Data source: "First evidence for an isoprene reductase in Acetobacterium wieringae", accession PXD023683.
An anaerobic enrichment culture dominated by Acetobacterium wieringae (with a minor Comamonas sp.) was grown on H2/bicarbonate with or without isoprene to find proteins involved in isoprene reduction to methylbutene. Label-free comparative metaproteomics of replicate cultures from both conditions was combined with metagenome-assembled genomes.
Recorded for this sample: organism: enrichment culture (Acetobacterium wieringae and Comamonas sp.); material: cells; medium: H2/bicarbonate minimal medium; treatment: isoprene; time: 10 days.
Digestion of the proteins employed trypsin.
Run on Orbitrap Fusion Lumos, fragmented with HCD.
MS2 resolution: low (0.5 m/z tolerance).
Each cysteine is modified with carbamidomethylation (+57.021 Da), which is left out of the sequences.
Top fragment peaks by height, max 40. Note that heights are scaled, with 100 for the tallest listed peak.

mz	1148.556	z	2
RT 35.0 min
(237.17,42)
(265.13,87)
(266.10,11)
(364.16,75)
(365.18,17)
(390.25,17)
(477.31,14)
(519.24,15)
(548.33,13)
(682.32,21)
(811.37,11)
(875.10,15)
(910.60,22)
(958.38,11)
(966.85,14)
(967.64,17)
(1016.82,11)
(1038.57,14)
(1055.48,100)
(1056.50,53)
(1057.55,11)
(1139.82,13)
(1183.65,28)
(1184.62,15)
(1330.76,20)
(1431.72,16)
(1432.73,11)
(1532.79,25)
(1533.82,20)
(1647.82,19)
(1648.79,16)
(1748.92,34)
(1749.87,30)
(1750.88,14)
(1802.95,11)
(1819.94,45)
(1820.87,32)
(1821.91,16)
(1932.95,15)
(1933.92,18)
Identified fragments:
390.25,y3
519.24,y4
682.32,y5
811.37,y6
958.38,y7
1055.48,y8
1183.65,y9
1330.76,y10
1431.72,y11
1532.79,y12
1647.82,y13
1748.92,y14
875.10,y14 2+
1819.94,y15
910.60,y15 2+
1932.95,y16
1016.82,y17 2+
265.13,b2
364.16,b3
477.31,b4
548.33,b5
1038.57,y8-NH3
1802.95,y15-NH3
237.17,a2
1139.82,p-H2O 2+
365.18,b3 isotope
1056.50,y8 isotope
1184.62,y9 isotope
1432.73,y11 isotope
1533.82,y12 isotope
1648.79,y13 isotope
1749.87,y14 isotope
1820.87,y15 isotope
1933.92,y16 isotope
Peptide: TYVIATDTTFKPFEYENEK
Posterior probability: 99%
Not ruled out: -
Chemical formula: C106H154N22O35 | Monoisotopic mass: 2295.0947 Da | Bonds covered: 15 of 18 | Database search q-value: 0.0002 | Precursor neutral mass: 2295.097 Da | Order taken from the database: T1-Y2, N17-K19